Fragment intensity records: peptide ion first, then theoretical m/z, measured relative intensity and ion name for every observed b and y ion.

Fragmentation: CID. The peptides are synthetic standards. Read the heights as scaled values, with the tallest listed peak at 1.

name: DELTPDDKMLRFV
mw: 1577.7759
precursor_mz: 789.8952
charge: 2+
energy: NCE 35
productMz: [245.077, 265.155, 358.161, 397.241, 421.256, 454.755, 459.209, 512.268, 523.229, 534.340, 556.261, 560.795, 611.318, 657.822, 665.380, 667.860, 671.288, 731.356, 732.382, 793.475, 908.502, 914.410, 1023.529, 1045.451, 1120.582, 1158.535, 1221.630, 1314.636, 1334.714, 1461.704]
intensity: [0.079, 0.006, 0.076, 0.005, 0.058, 0.044, 0.164, 0.031, 0.001, 0.078, 0.004, 0.463, 0.244, 0.140, 0.124, 0.185, 0.012, 0.084, 0.223, 0.082, 0.191, 0.005, 0.050, 0.022, 1.000, 0.031, 0.112, 0.004, 0.017, 0.001]
annotation: ["b2", "y2", "b3", "y6 2+", "y3", "y7 2+", "b4", "y8 2+", "b9 2+", "y4", "b5", "y9 2+", "y10 2+", "b11 2+", "y5", "y11 2+", "b6", "b12 2+", "y12 2+", "y6", "y7", "b8", "y8", "b9", "y9", "b10", "y10", "b11", "y11", "b12"]

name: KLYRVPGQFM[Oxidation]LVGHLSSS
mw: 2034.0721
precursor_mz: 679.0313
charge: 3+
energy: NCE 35
productMz: [193.082, 203.128, 242.186, 280.114, 281.179, 294.143, 330.713, 343.677, 379.240, 393.198, 400.219, 405.250, 471.780, 530.257, 545.314, 547.271, 561.351, 587.278, 611.300, 618.832, 639.811, 660.419, 686.347, 688.337, 724.908, 753.419, 799.431, 814.493, 815.922, 821.948, 878.490, 897.454, 922.006, 942.552, 946.466, 953.996, 965.522, 1089.620, 1093.535, 1221.593, 1236.656, 1278.615, 1375.667, 1448.808, 1474.736, 1505.830]
intensity: [0.004, 0.007, 0.030, 0.025, 0.007, 0.012, 0.008, 0.015, 0.023, 0.038, 0.024, 0.016, 0.109, 0.063, 0.154, 0.059, 0.096, 0.289, 0.180, 0.269, 0.074, 0.578, 0.094, 0.055, 0.297, 0.148, 0.201, 0.146, 0.082, 0.573, 0.507, 0.533, 0.448, 0.120, 0.128, 1.000, 0.141, 0.036, 0.037, 0.011, 0.007, 0.004, 0.013, 0.001, 0.004, 0.006]
annotation: ["y2", "b3 2+", "b2", "y3", "b4 2+", "y6 2+", "b5 2+", "y7 2+", "b6 2+", "y4", "y8 2+", "b3", "b8 2+", "y5", "b9 2+", "y10 2+", "b4", "y6", "y11 2+", "b10 2+", "y12 2+", "b5", "y7", "y13 2+", "b12 2+", "b13 2+", "y8", "b7", "y15 2+", "b14 2+", "b15 2+", "y16 2+", "b16 2+", "b8", "y9", "y17 2+", "b17 2+", "b9", "y10", "y11", "b10", "y12", "y13", "b12", "y14", "b13"]

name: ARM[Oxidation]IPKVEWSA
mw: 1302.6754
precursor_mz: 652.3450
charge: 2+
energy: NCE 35
productMz: [228.146, 293.163, 363.166, 375.181, 406.744, 471.266, 488.265, 492.209, 564.305, 585.318, 591.277, 607.821, 713.413, 719.372, 812.481, 816.425, 929.509, 941.524, 1076.544, 1127.603]
intensity: [0.075, 0.083, 0.106, 0.088, 0.042, 0.007, 0.999, 0.082, 0.509, 0.362, 0.037, 1.000, 0.276, 0.017, 0.271, 0.365, 0.013, 0.226, 0.021, 0.486]
annotation: ["b2", "b5 2+", "y3", "b3", "b7 2+", "b8 2+", "b4", "y4", "b9 2+", "b5", "y5", "b10 2+", "b6", "y6", "b7", "y7", "y8", "b8", "y9", "b9"]

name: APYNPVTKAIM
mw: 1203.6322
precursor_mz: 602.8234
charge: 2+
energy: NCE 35
productMz: [169.097, 263.142, 282.165, 332.160, 334.180, 380.225, 436.237, 437.247, 446.203, 462.274, 471.756, 518.778, 528.298, 543.256, 563.322, 567.305, 642.325, 662.391, 743.372, 759.443, 871.467, 873.486, 942.504, 1036.550, 1055.588, 1133.602]
intensity: [0.001, 0.097, 0.005, 0.035, 0.008, 0.048, 0.063, 0.035, 0.241, 0.195, 0.568, 0.058, 1.000, 0.029, 0.066, 0.210, 0.082, 0.032, 0.073, 0.363, 0.073, 0.121, 0.515, 0.060, 0.285, 0.002]
annotation: ["b2", "y2", "y5 2+", "b3", "y3", "y7 2+", "b8 2+", "y8 2+", "b4", "y4", "b9 2+", "y9 2+", "b10 2+", "b5", "y5", "y10 2+", "b6", "y6", "b7", "y7", "b8", "y8", "b9", "y9", "b10", "y10"]

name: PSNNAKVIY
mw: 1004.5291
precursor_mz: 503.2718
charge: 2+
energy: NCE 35
productMz: [182.081, 185.092, 295.165, 297.186, 299.135, 306.659, 354.208, 356.193, 394.234, 411.229, 412.735, 413.178, 454.745, 484.215, 522.329, 593.366, 612.310, 707.409, 711.378, 821.452, 824.462, 908.484]
intensity: [0.308, 0.124, 0.287, 0.006, 0.041, 0.023, 0.049, 0.185, 0.033, 0.010, 1.000, 1.000, 0.004, 0.387, 0.088, 0.067, 0.308, 0.063, 0.470, 0.195, 0.791, 0.141]
annotation: ["y1", "b2", "y2", "y5 2+", "b3", "b6 2+", "y6 2+", "b7 2+", "y3", "y7 2+", "b8 2+", "b4", "y8 2+", "b5", "y4", "y5", "b6", "y6", "b7", "y7", "b8", "y8"]

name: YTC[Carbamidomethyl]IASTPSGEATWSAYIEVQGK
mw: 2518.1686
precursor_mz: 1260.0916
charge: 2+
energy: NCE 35
productMz: [425.149, 431.261, 538.233, 560.304, 609.270, 641.327, 673.388, 696.302, 741.367, 797.350, 813.394, 836.451, 861.920, 894.403, 907.488, 912.444, 955.960, 981.435, 991.479, 994.520, 1038.456, 1048.021, 1128.036, 1167.499, 1178.560, 1180.600, 1238.536, 1281.647, 1339.583, 1352.684, 1481.727, 1525.663, 1538.749, 1612.695, 1625.781, 1683.732, 1722.833, 1823.881, 1846.795, 1910.913, 1959.879, 1981.950]
intensity: [0.012, 0.027, 0.014, 0.082, 0.041, 0.001, 0.061, 0.014, 0.001, 0.038, 0.001, 0.096, 0.012, 0.005, 0.052, 0.009, 0.002, 0.006, 0.007, 0.205, 0.005, 0.017, 0.023, 0.017, 0.004, 0.112, 0.019, 0.088, 0.013, 0.119, 0.026, 0.035, 0.060, 0.014, 0.025, 0.026, 1.000, 0.137, 0.019, 0.141, 0.036, 0.083]
annotation: ["b3", "y4", "b4", "y5", "b5", "y11 2+", "y6", "b6", "y13 2+", "b7", "y15 2+", "y7", "y16 2+", "b8", "y8", "y17 2+", "y18 2+", "b9", "y19 2+", "y9", "b10", "y20 2+", "y21 2+", "b11", "y22 2+", "y10", "b12", "y11", "b13", "y12", "y13", "b14", "y14", "b15", "y15", "b16", "y16", "y17", "b17", "y18", "b18", "y19"]

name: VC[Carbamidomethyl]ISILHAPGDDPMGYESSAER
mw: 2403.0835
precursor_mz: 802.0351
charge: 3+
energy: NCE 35
productMz: [260.106, 275.135, 304.162, 373.190, 375.199, 412.228, 421.188, 447.747, 460.222, 462.231, 496.273, 515.219, 549.263, 563.745, 573.307, 582.298, 621.259, 639.811, 678.305, 686.391, 688.337, 707.283, 753.858, 755.809, 782.368, 791.328, 823.449, 841.369, 859.857, 863.900, 894.487, 898.390, 916.399, 928.421, 971.937, 972.941, 991.539, 1015.453, 1016.457, 1029.431, 1048.561, 1073.000, 1115.493, 1126.483, 1153.015, 1163.588, 1241.510, 1278.615, 1356.537, 1375.667, 1413.559, 1506.708, 1510.611, 1563.729, 1581.649]
intensity: [0.120, 0.006, 0.035, 0.072, 0.041, 0.009, 0.033, 0.026, 0.026, 0.082, 0.014, 0.032, 0.256, 0.437, 0.036, 0.065, 0.090, 0.156, 0.307, 0.178, 0.172, 0.766, 0.110, 0.343, 0.257, 0.178, 0.062, 0.236, 0.159, 0.144, 0.161, 0.517, 0.263, 0.377, 0.037, 0.140, 0.028, 0.189, 0.845, 0.103, 0.031, 1.000, 0.100, 0.225, 0.096, 0.071, 0.070, 0.263, 0.007, 0.019, 0.013, 0.017, 0.034, 0.006, 0.010]
annotation: ["b2", "y5 2+", "y2", "b3", "y3", "b7 2+", "y7 2+", "b8 2+", "b4", "y4", "b9 2+", "y9 2+", "y5", "y10 2+", "b5", "b11 2+", "y11 2+", "b12 2+", "y6", "b6", "b13 2+", "y13 2+", "b14 2+", "y14 2+", "b15 2+", "y15 2+", "b7", "y7", "y16 2+", "b16 2+", "b8", "y8", "y17 2+", "b17 2+", "b18 2+", "y18 2+", "b9", "b19 2+", "y19 2+", "y9", "b10", "y20 2+", "b21 2+", "y10", "y21 2+", "b11", "y11", "b12", "y12", "b13", "y13", "b14", "y14", "b15", "y15"]

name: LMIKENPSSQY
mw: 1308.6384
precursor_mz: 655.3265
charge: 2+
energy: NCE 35
productMz: [245.132, 310.140, 358.216, 365.202, 397.172, 413.728, 457.244, 476.722, 484.204, 486.311, 500.760, 533.264, 564.790, 581.257, 598.784, 615.353, 695.299, 729.396, 824.342, 826.449, 913.481, 952.437, 1000.513, 1065.521, 1128.572, 1196.562]
intensity: [0.234, 0.122, 0.111, 0.001, 0.108, 0.007, 0.085, 0.003, 0.059, 0.063, 0.110, 0.186, 0.544, 1.000, 0.084, 0.159, 0.115, 0.974, 0.103, 0.125, 0.326, 0.312, 0.388, 0.523, 0.077, 0.010]
annotation: ["b2", "y2", "b3", "b6 2+", "y3", "b7 2+", "b8 2+", "y8 2+", "y4", "b4", "b9 2+", "y9 2+", "b10 2+", "y5", "y10 2+", "b5", "y6", "b6", "y7", "b7", "b8", "y8", "b9", "y9", "b10", "y10"]

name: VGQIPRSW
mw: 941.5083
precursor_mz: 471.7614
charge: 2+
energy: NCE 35
productMz: [157.097, 205.097, 273.145, 285.156, 292.129, 326.200, 393.716, 398.240, 422.227, 448.230, 495.293, 545.283, 651.394, 658.367, 738.426, 786.426, 843.447]
intensity: [0.022, 0.043, 0.044, 0.355, 0.021, 0.004, 0.166, 0.332, 0.043, 0.059, 0.013, 1.000, 0.022, 0.249, 0.053, 0.022, 0.041]
annotation: ["b2", "y1", "y4 2+", "b3", "y2", "b6 2+", "y6 2+", "b4", "y7 2+", "y3", "b5", "y4", "b6", "y5", "b7", "y6", "y7"]